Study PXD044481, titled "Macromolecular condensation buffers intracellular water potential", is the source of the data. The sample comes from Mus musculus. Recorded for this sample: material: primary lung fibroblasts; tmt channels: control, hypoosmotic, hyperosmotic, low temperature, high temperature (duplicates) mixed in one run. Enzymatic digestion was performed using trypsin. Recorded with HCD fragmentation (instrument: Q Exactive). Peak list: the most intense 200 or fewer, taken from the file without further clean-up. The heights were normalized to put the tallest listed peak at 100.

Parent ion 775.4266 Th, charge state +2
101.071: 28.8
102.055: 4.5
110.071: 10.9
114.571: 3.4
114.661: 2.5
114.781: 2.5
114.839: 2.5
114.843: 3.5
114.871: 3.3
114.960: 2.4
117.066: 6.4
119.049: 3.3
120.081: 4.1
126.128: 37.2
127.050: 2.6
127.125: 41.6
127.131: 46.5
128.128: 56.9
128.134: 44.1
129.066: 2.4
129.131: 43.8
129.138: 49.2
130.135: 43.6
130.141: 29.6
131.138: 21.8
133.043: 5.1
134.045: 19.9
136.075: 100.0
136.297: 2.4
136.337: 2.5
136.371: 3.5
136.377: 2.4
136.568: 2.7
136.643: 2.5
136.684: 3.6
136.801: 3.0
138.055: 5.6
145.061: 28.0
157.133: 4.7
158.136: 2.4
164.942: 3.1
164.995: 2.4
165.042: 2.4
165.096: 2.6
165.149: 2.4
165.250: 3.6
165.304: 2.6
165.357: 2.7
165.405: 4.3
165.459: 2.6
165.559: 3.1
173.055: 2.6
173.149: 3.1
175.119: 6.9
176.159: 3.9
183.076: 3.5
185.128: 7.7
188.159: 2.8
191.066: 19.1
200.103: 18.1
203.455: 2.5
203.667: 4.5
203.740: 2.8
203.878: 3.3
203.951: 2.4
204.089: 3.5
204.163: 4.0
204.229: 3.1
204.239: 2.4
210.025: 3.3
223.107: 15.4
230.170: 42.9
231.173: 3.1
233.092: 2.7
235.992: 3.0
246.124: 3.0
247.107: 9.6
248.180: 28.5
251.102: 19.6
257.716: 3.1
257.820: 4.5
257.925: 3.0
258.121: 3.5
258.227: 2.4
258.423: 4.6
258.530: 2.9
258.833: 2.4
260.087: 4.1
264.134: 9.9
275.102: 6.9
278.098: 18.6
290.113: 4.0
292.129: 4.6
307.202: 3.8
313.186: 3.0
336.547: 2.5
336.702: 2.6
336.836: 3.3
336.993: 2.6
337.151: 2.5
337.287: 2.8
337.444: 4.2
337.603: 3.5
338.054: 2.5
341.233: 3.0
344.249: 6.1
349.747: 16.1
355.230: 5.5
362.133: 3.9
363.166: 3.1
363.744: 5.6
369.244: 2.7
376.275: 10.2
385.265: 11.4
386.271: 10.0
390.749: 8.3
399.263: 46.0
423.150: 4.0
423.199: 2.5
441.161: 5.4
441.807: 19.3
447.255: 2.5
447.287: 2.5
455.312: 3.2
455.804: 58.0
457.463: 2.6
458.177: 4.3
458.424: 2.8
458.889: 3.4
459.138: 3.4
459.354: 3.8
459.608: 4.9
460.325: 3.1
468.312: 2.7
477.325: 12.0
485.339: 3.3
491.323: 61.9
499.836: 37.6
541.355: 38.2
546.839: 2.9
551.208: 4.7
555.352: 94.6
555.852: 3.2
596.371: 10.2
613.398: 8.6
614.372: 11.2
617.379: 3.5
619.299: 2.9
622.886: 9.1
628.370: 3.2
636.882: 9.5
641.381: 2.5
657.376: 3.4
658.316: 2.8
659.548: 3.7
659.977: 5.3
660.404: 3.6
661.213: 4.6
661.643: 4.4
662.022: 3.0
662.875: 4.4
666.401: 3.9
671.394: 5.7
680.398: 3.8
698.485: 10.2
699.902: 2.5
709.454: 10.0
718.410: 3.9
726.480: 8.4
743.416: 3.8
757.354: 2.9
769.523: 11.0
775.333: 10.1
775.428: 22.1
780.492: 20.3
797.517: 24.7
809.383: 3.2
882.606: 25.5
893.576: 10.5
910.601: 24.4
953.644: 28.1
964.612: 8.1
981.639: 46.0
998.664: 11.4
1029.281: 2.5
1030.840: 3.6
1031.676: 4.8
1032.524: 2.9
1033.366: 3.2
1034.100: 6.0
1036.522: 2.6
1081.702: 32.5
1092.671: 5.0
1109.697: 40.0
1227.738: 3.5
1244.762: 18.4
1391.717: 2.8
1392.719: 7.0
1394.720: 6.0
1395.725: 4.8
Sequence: [TMT6plex]-RVQIALAQYSGD (confidence 99%)
Mods: a TMT 6/10/11-plex tag on the N-terminus
Chemical formula: C65[13C]4H113N18[15N]O21
Calculated monoisotopic mass: 1548.8463 Da
Mass error: -4.9 ppm
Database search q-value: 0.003
Species: Mus musculus
Stretches of unproven order: R1-V2
Matched peaks:
134.045  y1 +D
191.066  y2 +G
278.098  y3 +S
441.161  y4 +Y
485.339  b2 +[TMT6plex]-RV
613.398  b3 +Q
726.480  b4 +I
797.517  b5 +A
910.601  b6 +L
455.804  b6^2+
981.639  b7 +A
491.323  b7^2+
1109.697  b8 +Q
555.352  b8^2+
636.882  b9^2+ +Y
680.398  b10^2+ +S
173.055  y2-H2O
260.087  y3-H2O
423.150  y4-H2O
551.208  y5-H2O
468.312  b2-NH3
596.371  b3-NH3
709.454  b4-NH3
780.492  b5-NH3
893.576  b6-NH3
447.287  b6-NH3^2+
964.612  b7-NH3
1092.671  b8-NH3
546.839  b8-NH3^2+
628.370  b9-NH3^2+
671.394  b10-H2O^2+
699.902  b11-H2O^2+
698.485  a4
769.523  a5
882.606  a6
953.644  a7
1081.702  a8
775.428  precursor^2+
117.066  internal SG-CO
127.050  internal SG-H2O
145.061  internal SG
157.133  internal IA-CO
185.128  internal IA
200.103  internal AQ
223.107  internal YS-CO
233.092  internal YS-H2O
251.102  internal YS
264.134  internal QY-CO
292.129  internal QY
313.186  internal QIA
363.166  internal AQY
101.071  Q immonium
136.075  Y immonium
230.170  whole tag
126.128  reporter ion
127.125  reporter ion
127.131  reporter ion
128.128  reporter ion
128.134  reporter ion
129.131  reporter ion
129.138  reporter ion
130.135  reporter ion
130.141  reporter ion
131.138  reporter ion
231.173  whole tag isotope
555.852  b8^2+ isotope